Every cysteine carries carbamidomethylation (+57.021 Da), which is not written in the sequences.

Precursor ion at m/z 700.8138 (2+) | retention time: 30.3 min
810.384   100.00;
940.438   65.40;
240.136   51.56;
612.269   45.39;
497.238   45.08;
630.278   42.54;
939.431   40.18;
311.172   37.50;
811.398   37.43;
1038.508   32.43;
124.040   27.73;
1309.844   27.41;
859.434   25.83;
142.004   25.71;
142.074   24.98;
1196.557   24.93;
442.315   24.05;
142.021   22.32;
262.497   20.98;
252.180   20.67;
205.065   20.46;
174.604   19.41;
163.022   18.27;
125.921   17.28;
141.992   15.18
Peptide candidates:
  GM[+15.9949]GTVEGGDQSNPK[+8.0142] (fairly confident)
Mods: oxidation on M2 and a heavy SILAC label on K14
Molecular formula: C48[13C]6H89N15[15N]2O24S
Precursor mass error: +0.1 ppm
Cleavages seen: 5 of 13
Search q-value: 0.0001
From protein: Treacle protein (TCOF1, Q13428)
Protein positions: 1424-1437
Taxon: Homo sapiens
Measured neutral mass: 1399.613 Da
Annotated peaks:
- 252.180: y2
- 810.384: y8
- 939.431: y9
- 1038.508: y10
- 1196.557: y12
- 205.065: b2

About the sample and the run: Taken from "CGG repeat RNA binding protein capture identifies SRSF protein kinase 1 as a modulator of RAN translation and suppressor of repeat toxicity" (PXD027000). This one is from Homo sapiens. The study captures proteins bound to CGG repeat RNA inside cells to find regulators of repeat-associated non-AUG (RAN) translation in FXTAS. HEK293T cells were SILAC-labelled, with light cells expressing a PP7-tagged AUG-nLuc control RNA, medium cells a CGG100 repeat RNA and heavy cells a GGGGCC70 repeat RNA. Tagged RNAs were pulled down via FLAG-tagged PP7 coat protein under basal conditions or after thapsigargin-induced stress, in two independent experiments. The proteins had been digested by trypsin. Note that the data were acquired on Orbitrap Fusion with HCD fragmentation.